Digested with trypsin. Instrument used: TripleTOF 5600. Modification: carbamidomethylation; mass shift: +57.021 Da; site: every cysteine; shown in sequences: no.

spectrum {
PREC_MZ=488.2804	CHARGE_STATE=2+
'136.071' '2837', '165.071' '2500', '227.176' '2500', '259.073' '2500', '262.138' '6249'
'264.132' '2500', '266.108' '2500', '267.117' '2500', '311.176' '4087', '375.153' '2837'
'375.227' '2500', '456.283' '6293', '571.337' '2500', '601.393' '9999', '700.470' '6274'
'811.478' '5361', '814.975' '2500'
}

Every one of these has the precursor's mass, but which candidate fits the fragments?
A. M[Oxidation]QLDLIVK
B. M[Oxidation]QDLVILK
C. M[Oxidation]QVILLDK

Choice C, M[Oxidation]QVILLDK.

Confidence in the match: confident
Peak identities: 227.176 (IL internal); 259.073 (b2-NH3); 262.138 (y2); 375.227 (y3); 456.283 (parent-CH4SO 2+); 601.393 (y5); 700.470 (y6); 811.478 (y7-NH3)